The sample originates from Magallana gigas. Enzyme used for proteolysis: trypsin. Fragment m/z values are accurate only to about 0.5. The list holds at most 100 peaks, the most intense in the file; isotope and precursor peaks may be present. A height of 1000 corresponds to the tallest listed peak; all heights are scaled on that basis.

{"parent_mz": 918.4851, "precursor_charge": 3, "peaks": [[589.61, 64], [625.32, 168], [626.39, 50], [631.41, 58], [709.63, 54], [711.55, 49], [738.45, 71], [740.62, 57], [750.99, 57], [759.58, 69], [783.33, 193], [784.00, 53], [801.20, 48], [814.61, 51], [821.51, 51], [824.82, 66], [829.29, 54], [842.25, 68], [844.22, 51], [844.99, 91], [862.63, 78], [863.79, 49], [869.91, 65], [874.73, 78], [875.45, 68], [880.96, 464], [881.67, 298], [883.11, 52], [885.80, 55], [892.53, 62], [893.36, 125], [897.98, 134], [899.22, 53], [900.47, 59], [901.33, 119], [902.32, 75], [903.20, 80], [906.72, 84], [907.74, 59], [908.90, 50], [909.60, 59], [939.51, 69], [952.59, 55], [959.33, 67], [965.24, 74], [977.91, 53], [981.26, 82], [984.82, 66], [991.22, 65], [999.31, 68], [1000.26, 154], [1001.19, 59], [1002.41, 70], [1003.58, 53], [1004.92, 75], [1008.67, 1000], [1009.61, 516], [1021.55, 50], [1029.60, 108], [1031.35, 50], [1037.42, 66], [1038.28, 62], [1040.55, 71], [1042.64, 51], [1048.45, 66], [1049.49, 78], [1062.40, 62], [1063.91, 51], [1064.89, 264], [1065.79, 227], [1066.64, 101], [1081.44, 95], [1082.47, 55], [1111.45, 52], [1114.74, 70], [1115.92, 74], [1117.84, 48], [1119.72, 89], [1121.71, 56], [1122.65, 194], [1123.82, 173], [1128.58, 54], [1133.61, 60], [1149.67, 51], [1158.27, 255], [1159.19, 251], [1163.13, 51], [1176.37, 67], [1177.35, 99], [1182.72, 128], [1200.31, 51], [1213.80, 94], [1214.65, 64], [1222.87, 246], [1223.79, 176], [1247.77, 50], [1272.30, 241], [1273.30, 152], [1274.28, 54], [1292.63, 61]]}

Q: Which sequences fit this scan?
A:
1) IPVEADLPVGNNLEDHTMLFLLFR 99%

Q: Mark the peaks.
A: b6 at 625.32, b6 isotope at 626.39, b7 at 738.45, y23+++ at 880.96, y7 at 939.51, y17++ at 1008.67, y8 at 1040.55, y18++ at 1064.89, y19++ at 1122.65, y20++ at 1158.27, y21-H2O++ at 1213.80, y21++ at 1222.87, y22++ at 1272.30, y10 at 1292.63

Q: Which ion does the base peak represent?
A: m/z 1008.67 represents y17++, namely the last 17 residues (PVGNNLEDHTMLFLLFR), charge 2+.